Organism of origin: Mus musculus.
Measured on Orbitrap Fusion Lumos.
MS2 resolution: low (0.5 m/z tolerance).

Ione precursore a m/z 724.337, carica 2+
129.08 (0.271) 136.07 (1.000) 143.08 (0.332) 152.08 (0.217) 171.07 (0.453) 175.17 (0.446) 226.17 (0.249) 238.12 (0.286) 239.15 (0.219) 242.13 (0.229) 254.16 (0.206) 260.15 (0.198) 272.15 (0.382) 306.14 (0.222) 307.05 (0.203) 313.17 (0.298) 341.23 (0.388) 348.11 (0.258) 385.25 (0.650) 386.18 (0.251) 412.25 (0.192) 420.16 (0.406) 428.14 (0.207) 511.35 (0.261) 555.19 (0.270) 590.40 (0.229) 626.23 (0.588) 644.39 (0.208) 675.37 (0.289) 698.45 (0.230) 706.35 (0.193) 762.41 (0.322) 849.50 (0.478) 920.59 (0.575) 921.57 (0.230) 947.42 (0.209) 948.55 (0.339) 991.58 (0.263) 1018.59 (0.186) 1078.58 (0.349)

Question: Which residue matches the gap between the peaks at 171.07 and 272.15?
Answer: They sit 101.08 apart, and that matches threonine (T) (residue mass 101.05).

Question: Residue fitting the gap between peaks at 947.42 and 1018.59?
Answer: Observed 71.17, residue mass 71.04, matched to alanine (A).

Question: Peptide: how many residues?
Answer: Its length is 15 residues.

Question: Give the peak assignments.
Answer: y3 at 385.25; y10-98 at 920.59; y9-98 at 849.50; b2 at 171.07; y1 at 175.17; b10^2+ at 420.16; b4-18 at 341.23; b3 at 272.15; y12-98 at 1078.58; a2 at 143.08; y8-98 at 762.41; y11-98 at 991.58; y5-98 at 511.35; y10-98 13C at 921.57; y13-98^2+ at 590.40; y9 at 947.42; b3-18 at 254.16; b5-18 at 412.25; y10 at 1018.59

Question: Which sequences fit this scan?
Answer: VATSAASGGHGS[+79.9663]PLR, 99%

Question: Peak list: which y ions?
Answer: y1, y3, y9 and y10.

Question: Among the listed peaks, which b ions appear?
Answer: b2, b3 and b10.